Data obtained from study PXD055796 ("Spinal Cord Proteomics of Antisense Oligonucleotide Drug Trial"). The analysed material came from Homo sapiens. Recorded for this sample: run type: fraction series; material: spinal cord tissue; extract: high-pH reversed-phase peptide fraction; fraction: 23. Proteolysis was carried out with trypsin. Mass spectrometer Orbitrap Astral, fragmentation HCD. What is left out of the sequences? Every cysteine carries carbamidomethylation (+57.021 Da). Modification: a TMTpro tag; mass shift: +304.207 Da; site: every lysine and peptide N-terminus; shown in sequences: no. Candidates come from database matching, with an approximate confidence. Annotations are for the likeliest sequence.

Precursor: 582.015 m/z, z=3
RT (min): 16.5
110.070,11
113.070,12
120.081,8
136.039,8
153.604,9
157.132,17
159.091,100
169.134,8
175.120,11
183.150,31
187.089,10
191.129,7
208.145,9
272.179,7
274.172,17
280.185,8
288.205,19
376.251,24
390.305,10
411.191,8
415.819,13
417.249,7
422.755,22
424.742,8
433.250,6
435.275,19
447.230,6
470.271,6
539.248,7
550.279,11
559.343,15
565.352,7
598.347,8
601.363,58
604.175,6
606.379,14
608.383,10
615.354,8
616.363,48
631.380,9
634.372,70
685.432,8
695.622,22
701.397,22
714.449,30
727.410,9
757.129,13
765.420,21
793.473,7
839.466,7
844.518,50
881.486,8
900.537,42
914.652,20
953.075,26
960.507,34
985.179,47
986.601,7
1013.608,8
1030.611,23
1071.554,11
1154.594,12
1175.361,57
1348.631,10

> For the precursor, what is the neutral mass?
The expression (m/z − 1.00728) × 3 evaluates to 1743.023 Da.

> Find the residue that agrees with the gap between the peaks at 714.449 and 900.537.
They sit 186.088 apart, and that matches tryptophan (W) (residue mass 186.079).

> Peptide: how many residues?
Length: 12 residues.

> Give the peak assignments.
159.091 [immonium W]; 634.372 [b3]; 601.363 [y5]; 844.518 [b5]; 616.363 [b3-H2O]; 900.537 [y7]; 714.449 [y6]; 1030.611 [b6]; 288.205 [y2]; 606.379 [a3]; 175.120 [y1]; 1013.608 [y8]; 417.249 [y3]; 470.271 [y4-H2O]

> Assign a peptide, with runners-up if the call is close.
1. ELSPLWLLAELR, probability 0.99

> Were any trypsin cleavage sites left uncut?
No missed cleavages.